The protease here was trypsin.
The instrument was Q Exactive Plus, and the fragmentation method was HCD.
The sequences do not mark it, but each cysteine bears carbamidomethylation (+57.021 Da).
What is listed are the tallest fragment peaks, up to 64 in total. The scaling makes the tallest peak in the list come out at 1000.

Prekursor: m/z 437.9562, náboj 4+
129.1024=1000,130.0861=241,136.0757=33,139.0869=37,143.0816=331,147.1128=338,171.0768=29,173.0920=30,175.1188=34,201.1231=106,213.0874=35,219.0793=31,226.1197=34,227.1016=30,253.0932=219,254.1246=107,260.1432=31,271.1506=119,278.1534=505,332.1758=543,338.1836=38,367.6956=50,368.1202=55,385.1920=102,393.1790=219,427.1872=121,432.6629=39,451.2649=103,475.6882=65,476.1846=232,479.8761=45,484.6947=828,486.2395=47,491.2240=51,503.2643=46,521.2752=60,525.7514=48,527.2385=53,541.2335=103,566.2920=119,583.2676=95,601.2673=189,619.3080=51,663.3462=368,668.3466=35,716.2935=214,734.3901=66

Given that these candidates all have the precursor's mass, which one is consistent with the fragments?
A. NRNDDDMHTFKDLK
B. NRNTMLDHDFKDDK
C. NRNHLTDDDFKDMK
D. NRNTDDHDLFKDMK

Candidate D, NRNTDDHDLFKDMK. Series b and y, matched ions: 3 for A, 4 for B, 9 for C and 13 for D.

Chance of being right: 0.99
Identified fragments:
y1	147.1128
y2	278.1534
y3	393.1790
y4	521.2752
y5	668.3466
b2	271.1506
b3	385.1920
b4	486.2395
b5	601.2673
b6	716.2935
b8++	484.6947
b9++	541.2335
b12+++	491.2240
y1-H2O	129.1024
y1-NH3	130.0861
y2-H2O	260.1432
y4-H2O	503.2643
b2-NH3	254.1246
b8-H2O++	475.6882
b8-NH3++	476.1846
DH internal	253.0932
DDH internal	368.1202